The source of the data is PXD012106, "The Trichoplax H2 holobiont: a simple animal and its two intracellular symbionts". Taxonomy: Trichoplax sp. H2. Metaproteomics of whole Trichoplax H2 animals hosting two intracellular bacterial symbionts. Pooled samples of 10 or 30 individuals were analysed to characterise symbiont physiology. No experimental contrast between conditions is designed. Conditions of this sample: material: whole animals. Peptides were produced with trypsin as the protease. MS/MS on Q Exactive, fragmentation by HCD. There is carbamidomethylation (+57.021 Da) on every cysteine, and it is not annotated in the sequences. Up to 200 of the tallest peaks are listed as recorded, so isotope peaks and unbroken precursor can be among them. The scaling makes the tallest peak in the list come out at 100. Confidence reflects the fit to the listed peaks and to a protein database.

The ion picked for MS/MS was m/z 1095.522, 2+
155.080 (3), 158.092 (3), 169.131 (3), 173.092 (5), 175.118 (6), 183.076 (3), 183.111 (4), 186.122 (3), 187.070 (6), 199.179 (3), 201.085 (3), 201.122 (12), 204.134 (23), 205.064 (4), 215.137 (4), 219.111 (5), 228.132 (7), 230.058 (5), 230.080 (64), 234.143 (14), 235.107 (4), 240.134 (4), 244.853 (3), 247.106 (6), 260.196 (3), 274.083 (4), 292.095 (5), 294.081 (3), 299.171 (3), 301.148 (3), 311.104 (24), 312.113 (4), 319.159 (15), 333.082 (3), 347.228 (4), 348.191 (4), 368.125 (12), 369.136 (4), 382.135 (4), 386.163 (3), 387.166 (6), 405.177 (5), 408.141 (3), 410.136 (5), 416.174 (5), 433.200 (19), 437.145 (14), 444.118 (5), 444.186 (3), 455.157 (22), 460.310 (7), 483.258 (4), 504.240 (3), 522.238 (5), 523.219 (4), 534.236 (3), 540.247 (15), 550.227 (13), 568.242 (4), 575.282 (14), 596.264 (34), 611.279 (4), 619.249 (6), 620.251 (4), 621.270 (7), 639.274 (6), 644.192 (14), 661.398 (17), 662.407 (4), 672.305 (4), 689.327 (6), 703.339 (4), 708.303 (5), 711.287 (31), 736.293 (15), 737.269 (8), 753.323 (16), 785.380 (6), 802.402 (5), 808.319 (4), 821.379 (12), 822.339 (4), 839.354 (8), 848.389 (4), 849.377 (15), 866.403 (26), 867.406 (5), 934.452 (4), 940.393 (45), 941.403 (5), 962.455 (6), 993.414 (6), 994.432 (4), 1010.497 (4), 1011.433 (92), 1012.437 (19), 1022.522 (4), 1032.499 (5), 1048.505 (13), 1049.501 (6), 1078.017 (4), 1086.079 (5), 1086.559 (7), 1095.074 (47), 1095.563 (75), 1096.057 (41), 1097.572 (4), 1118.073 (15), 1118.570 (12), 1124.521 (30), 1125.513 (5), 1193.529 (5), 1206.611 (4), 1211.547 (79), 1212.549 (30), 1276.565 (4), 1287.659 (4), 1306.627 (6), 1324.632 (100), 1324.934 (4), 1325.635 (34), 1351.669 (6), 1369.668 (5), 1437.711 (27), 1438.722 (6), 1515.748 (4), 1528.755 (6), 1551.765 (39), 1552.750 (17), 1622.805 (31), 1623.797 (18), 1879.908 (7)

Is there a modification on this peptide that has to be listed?
Yes, it is modified: oxidation on M2.

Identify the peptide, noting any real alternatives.
1. YM(ox)GSLANILSIATQDYNDGK	very high

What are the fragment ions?
- 204.134: y2
- 319.159: y3
- 433.200: y4
- 596.264: y5
- 711.287: y6
- 839.354: y7
- 940.393: y8
- 1011.433: y9
- 1124.521: y10
- 1211.547: y11
- 1324.632: y12
- 1437.711: y13
- 1551.765: y14
- 1622.805: y15
- 1879.908: y18
- 311.104: b2
- 368.125: b3
- 455.157: b4
- 568.242: b5
- 639.274: b6
- 753.323: b7
- 866.403: b8
- 1351.669: b13
- 186.122: y2-H2O
- 301.148: y3-H2O
- 416.174: y4-NH3
- 993.414: y9-H2O
- 1193.529: y11-H2O
- 1306.627: y12-H2O
- 247.106: b2-CH4SO
- 437.145: b4-H2O
- 504.240: b5-CH4SO
- 550.227: b5-H2O
- 575.282: b6-CH4SO
- 621.270: b6-H2O
- 689.327: b7-CH4SO
- 736.293: b7-NH3
- 802.402: b8-CH4SO
- 848.389: b8-H2O
- 849.377: b8-NH3
- 962.455: b9-NH3
- 1048.505: b10-H2O
- 540.247: a5
- 611.279: a6
- 155.080: internal AT-H2O
- 173.092: internal AT
- 183.111: internal SL-H2O
- 201.122: internal SL
- 205.064: internal M(ox)G
- 228.132: internal NI
- 274.083: internal M(ox)GS-H2O
- 292.095: internal M(ox)GS
- 299.171: internal LAN
- 405.177: internal M(ox)GSL
- 867.406: b8 13C
- 941.403: y8 13C
- 1012.437: y9 13C
- 1049.501: b10-H2O 13C
- 1212.549: y11 13C
- 1325.635: y12 13C
- 1438.722: y13 13C
- 1623.797: y15 13C